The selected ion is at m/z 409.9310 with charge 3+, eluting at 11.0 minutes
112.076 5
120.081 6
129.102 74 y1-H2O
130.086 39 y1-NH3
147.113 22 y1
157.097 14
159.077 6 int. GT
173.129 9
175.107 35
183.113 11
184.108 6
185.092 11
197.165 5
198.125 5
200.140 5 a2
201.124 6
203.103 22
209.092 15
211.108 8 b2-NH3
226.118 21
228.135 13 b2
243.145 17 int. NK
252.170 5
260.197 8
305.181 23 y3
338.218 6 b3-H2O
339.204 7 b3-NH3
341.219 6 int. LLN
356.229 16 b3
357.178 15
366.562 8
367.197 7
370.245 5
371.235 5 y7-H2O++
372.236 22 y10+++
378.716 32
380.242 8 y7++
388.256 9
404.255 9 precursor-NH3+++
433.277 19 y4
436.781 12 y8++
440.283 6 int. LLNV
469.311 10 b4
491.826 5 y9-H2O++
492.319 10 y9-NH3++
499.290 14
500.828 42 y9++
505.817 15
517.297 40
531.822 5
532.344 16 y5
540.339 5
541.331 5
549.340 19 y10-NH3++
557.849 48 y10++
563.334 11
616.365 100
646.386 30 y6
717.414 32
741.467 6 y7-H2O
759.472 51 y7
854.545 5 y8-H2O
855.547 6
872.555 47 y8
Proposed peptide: INKLLNVKGTK
ID confidence: confident
Mass error: +0.1 ppm
Intensity explained: 55%
Protein: succinate dehydrogenase (Amuc_0985, B2UQS9)
Position in protein: 501-511
Protein's organism: Akkermansia muciniphila
Probably mixed in: TTVEQLK, 2+, precursor 409.73. Ions: 203.103 b2, 260.197 y2, 388.256 y3, 517.297 y4, 616.365 y5, 717.414 y6

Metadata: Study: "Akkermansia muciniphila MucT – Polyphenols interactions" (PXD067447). Material from Akkermansia muciniphila ATCC BAA-835 was analysed. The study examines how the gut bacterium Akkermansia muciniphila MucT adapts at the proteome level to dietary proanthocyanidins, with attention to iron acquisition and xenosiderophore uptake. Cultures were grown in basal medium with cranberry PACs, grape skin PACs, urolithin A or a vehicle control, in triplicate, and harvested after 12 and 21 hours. Experimental condition: strain: MucT (ATCC BAA-835); material: cells; medium: basal medium; treatment: vehicle control; time: 21 h. For digestion, trypsin was used. Tandem mass spectra were obtained on Orbitrap Exploris 480 by means of HCD fragmentation.